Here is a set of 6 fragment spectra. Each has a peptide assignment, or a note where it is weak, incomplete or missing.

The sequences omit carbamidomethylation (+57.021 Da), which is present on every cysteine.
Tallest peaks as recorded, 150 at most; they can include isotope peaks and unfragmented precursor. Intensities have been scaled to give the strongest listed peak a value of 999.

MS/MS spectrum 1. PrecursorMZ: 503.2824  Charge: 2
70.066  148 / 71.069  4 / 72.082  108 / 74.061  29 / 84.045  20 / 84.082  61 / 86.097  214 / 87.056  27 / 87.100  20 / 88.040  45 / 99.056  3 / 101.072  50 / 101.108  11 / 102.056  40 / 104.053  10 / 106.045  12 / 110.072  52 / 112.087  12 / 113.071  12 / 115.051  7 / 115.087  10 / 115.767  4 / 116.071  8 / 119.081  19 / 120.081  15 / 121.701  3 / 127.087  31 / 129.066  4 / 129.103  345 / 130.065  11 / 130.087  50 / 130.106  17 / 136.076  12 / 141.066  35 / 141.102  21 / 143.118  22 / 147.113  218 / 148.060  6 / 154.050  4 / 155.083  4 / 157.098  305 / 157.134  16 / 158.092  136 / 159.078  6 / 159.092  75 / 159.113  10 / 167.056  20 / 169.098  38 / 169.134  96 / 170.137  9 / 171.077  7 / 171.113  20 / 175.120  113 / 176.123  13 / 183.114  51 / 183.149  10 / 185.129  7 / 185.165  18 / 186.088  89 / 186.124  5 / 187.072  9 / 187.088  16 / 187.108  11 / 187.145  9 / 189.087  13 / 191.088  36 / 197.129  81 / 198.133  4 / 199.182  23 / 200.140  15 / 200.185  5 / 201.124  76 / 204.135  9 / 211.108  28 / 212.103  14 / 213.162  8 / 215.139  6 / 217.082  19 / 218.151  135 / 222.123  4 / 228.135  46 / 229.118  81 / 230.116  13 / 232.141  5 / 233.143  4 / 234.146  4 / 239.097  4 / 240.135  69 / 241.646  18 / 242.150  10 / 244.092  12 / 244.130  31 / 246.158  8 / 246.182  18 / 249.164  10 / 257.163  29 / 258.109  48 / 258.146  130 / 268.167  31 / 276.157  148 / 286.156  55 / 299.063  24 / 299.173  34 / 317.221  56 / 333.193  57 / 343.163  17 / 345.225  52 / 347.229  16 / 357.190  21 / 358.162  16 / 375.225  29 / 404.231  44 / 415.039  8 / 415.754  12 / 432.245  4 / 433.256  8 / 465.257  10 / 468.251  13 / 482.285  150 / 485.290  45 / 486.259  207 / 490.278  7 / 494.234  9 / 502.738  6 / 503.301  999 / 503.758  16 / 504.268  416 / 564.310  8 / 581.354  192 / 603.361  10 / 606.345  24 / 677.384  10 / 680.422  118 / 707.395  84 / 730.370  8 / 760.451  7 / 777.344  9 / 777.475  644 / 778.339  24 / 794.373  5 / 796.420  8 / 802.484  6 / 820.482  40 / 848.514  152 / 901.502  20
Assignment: NALTSATTVK
Probability: 0.99
Peak assignments: 72.082 imm V, 74.061 imm T, 84.082 imm K-NH3, 86.097 imm L/I, 87.056 a1, 87.100 imm L/I isotope, 101.108 imm K, 129.103 y1-H2O, 130.087 y1-NH3, 130.106 y1-H2O isotope, 147.113 y1, 158.092 a2, 186.088 b2, 246.182 y2, 299.173 b3, 347.229 y3, 606.345 y6, 707.395 y7, 820.482 y8

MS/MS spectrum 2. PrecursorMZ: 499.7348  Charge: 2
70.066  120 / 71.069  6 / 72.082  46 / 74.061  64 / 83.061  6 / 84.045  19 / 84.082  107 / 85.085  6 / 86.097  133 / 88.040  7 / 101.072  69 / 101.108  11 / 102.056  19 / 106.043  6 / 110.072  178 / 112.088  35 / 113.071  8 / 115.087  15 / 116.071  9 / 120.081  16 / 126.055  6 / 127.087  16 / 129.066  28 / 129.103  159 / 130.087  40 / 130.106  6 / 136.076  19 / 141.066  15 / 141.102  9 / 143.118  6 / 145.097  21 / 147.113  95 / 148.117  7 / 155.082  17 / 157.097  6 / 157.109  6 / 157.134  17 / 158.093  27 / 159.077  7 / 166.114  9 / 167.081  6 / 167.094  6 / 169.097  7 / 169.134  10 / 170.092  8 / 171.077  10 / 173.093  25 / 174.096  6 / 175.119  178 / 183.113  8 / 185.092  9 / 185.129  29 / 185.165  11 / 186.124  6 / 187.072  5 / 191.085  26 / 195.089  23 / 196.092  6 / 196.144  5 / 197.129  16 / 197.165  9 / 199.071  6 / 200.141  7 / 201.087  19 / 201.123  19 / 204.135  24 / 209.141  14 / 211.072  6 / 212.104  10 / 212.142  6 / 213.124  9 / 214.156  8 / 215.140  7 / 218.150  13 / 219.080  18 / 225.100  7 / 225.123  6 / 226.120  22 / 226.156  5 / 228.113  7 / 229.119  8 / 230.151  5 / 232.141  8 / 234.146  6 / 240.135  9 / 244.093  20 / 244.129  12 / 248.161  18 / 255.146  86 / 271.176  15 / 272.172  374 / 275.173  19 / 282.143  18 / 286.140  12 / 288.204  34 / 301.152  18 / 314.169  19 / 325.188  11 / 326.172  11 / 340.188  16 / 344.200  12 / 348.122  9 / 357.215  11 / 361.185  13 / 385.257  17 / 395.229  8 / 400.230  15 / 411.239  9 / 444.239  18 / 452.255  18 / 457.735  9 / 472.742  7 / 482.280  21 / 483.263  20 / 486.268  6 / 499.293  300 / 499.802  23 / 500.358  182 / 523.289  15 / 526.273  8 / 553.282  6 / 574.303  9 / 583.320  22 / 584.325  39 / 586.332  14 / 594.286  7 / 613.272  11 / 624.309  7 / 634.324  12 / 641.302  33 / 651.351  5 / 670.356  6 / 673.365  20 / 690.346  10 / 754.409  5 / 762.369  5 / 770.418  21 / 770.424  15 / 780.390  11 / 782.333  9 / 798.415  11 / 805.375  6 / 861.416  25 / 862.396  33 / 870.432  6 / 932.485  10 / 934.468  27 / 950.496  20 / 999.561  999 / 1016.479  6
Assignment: M(ox)AEQAGFTK
Probability: 0.90
Peak assignments: 74.061 imm T, 84.045 imm E-H2O, 84.082 imm K-NH3, 85.085 imm K-NH3 isotope, 101.072 imm Q, 101.108 imm K, 102.056 imm E, 120.081 imm F, 129.103 y1-H2O, 130.087 y1-NH3, 130.106 y1-H2O isotope, 147.113 y1, 148.117 y1 isotope, 155.082 b2-CH4SO, 191.085 a2, 219.080 b2, 230.151 y2-H2O, 248.161 y2, 348.122 b3, 395.229 y3, 452.255 y4, 523.289 y5, 634.324 y6-NH3, 651.351 y6, 780.390 y7

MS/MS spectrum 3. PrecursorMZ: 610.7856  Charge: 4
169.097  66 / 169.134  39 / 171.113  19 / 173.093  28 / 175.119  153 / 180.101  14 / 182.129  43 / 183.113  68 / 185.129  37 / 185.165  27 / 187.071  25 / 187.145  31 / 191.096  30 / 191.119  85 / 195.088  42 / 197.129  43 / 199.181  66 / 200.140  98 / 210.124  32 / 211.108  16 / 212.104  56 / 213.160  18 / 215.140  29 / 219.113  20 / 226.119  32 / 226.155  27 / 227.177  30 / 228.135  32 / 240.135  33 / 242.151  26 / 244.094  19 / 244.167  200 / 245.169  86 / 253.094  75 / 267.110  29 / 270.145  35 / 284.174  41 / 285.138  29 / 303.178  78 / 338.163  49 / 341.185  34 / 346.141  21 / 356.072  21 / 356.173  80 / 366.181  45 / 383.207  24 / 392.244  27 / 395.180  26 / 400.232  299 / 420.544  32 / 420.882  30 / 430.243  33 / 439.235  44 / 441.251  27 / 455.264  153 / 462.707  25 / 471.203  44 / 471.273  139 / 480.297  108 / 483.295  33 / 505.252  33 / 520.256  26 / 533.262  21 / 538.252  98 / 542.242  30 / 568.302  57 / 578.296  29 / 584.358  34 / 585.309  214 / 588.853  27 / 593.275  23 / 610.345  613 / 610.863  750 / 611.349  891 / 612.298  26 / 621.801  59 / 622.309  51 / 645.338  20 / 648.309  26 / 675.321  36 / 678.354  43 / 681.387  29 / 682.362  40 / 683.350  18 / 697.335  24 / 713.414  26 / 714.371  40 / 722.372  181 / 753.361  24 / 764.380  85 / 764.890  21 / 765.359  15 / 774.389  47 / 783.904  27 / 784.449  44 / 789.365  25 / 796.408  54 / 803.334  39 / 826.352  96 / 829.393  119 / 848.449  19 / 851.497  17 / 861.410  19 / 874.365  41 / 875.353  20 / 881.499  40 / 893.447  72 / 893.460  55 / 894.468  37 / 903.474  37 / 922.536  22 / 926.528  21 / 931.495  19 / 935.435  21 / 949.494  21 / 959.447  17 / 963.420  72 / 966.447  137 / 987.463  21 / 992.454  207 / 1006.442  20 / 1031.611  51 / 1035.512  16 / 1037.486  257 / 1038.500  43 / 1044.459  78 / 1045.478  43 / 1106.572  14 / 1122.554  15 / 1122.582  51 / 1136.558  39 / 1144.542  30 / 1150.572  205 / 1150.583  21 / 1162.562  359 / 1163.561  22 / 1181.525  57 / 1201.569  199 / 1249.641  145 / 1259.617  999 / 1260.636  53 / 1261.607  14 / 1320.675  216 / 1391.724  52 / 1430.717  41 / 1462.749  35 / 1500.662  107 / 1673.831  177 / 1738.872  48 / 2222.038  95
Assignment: AFHDACTALGHPPVEDHNAPGAR
Probability: 0.99
Peak assignments: 169.097 internal AP, 169.134 internal PV-CO, 171.113 internal LG, 173.093 internal TA, 175.119 y1, 185.129 internal AL, 187.071 internal DA, 191.119 a2, 195.088 internal GH, 197.129 internal PV, 219.113 b2, 226.119 internal APG, 242.151 internal ALG, 253.094 internal HD, 285.138 internal FH, 303.178 y3, 338.163 b3-H2O, 356.173 b3, 383.207 y4-NH3, 400.232 y4, 420.544 y12+++, 420.882 y12+++ isotope, 471.203 b4, 471.273 y5, 533.262 y10++, 538.252 internal PPVED, 542.242 b5, 585.309 y6, 621.801 y12-NH3++, 622.309 y12-NH3++ isotope, 722.372 y7, 783.904 y15++, 874.365 b8, 966.447 y9, 1044.459 b10, 1144.542 y11-H2O, 1162.562 y11, 1163.561 y11 isotope, 1181.525 b11, 1259.617 y12, 1738.872 y17, 2222.038 y21

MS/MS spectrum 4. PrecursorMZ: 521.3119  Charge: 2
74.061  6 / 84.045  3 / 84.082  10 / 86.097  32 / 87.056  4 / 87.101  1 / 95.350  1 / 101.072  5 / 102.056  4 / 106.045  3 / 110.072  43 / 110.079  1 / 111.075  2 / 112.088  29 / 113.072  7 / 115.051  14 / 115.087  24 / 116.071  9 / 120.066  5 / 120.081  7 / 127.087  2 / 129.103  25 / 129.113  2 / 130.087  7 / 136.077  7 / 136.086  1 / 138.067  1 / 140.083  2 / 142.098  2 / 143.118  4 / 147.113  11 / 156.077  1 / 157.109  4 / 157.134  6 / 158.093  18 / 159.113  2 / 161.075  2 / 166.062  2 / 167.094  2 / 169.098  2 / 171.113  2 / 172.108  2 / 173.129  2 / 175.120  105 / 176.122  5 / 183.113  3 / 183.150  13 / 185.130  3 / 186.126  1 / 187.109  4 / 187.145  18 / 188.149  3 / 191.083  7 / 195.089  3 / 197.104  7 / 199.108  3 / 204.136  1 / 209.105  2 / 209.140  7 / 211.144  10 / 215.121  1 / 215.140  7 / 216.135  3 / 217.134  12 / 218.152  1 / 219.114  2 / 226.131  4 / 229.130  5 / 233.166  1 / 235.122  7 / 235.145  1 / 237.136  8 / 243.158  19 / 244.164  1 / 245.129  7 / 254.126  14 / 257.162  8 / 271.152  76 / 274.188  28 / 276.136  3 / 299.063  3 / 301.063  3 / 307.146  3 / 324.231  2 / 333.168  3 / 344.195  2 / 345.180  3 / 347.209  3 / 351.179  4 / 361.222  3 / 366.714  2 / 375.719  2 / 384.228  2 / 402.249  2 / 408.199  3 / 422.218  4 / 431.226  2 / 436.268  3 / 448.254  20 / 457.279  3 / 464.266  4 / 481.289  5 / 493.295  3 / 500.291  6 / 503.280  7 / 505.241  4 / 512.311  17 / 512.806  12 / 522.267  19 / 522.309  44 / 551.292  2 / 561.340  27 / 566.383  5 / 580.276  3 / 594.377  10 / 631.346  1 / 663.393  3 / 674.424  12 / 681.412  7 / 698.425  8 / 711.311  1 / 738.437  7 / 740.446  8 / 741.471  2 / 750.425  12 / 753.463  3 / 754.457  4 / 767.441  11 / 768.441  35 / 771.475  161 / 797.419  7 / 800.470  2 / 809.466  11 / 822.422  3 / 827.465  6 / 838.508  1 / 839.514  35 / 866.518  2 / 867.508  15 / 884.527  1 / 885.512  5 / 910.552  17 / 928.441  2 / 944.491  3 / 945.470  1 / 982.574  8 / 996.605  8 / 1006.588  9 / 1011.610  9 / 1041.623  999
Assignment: GGRPLLSSVR
Probability: 0.99
Peak assignments: 86.097 imm L/I, 87.056 a2, 87.101 imm L/I isotope, 112.088 imm R-NH3, 115.051 b2, 129.113 imm R, 157.109 y1-H2O, 158.093 y1-NH3, 175.120 y1, 176.122 y1 isotope, 243.158 a3, 244.164 a3 isotope, 254.126 b3-NH3, 257.162 y2-NH3, 271.152 b3, 274.188 y2, 324.231 internal PLL, 344.195 y3-NH3, 351.179 b4-NH3, 361.222 y3, 375.719 b8-H2O++, 431.226 y4-NH3, 448.254 y4, 464.266 b5-NH3, 481.289 b5, 512.311 prec-H2O++, 561.340 y5, 566.383 a6, 594.377 b6, 663.393 b7-H2O, 674.424 y6, 681.412 b7, 740.446 a8, 750.425 b8-H2O, 753.463 y7-H2O, 754.457 y7-NH3, 768.441 b8, 771.475 y7, 839.514 a9, 867.508 b9, 910.552 y8-NH3, 1041.623 prec

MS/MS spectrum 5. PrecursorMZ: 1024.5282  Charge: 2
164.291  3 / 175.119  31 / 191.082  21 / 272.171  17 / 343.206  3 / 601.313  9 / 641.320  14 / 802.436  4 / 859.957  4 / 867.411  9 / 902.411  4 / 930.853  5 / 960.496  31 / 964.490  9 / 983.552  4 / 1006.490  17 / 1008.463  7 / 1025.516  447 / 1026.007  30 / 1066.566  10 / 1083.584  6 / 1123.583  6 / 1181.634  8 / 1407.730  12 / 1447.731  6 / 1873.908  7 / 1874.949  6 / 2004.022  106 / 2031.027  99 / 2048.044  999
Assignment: TATGGGRPQVAGKPETPMHR
Probability: 0.60
Peak assignments: 175.119 y1, 601.313 b7, 641.320 y5, 802.436 y14++, 867.411 y7, 1123.583 y10, 1181.634 b13, 1407.730 b15, 1447.731 y13, 1873.908 b19, 2048.044 prec

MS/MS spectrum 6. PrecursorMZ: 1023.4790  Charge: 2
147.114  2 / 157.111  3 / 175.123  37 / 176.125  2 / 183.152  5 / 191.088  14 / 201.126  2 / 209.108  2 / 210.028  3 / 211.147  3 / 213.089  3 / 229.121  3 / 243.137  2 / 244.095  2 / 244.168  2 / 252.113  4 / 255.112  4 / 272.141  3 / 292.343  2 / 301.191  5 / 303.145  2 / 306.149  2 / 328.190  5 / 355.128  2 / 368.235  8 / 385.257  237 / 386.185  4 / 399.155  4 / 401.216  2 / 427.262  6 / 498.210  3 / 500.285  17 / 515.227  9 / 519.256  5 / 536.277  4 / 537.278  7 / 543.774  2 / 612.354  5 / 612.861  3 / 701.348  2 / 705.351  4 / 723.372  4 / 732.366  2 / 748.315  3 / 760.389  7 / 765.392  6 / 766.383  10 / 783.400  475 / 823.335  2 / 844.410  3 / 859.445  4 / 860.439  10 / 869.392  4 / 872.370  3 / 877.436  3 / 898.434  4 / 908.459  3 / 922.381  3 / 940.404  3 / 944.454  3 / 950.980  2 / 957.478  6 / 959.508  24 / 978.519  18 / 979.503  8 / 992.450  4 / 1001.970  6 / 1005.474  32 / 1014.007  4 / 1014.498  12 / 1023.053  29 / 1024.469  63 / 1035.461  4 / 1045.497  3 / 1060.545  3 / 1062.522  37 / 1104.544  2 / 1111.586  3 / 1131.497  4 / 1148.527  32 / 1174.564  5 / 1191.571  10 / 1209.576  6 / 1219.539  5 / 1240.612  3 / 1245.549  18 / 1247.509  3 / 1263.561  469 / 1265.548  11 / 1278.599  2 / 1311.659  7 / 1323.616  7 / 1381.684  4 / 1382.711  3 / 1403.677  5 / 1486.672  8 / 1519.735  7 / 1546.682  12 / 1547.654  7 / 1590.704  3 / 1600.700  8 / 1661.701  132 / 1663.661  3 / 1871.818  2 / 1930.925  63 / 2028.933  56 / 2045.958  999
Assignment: DRNEQTQYLDPGEDPLR
Probability: 0.90
Peak assignments: 213.089 internal DP, 244.095 internal NE, 255.112 b2-NH3, 368.235 y3-NH3, 385.257 y3, 500.285 y4, 515.227 b4, 765.392 y7-H2O, 766.383 y13++, 783.400 y7, 898.434 y8, 1035.461 b8, 1131.497 b9-NH3, 1148.527 b9, 1174.564 y10, 1245.549 b10-H2O, 1263.561 b10, 1403.677 y12, 1546.682 b13, 1661.701 b14, 1930.925 y16, 2045.958 prec

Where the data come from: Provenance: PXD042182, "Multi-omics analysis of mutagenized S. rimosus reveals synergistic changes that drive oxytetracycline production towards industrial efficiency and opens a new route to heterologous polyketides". The sample is from Streptomyces rimosus subsp. rimosus. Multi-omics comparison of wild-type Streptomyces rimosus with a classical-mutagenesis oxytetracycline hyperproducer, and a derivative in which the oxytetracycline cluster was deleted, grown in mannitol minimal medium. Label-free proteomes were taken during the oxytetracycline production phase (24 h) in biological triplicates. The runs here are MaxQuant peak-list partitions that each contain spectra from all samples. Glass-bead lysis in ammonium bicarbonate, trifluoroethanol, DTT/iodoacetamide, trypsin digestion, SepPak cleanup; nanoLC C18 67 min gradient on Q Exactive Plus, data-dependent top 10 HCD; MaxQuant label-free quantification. Cleavage enzyme: trypsin. Note that fragments of known charge are reported as if singly charged.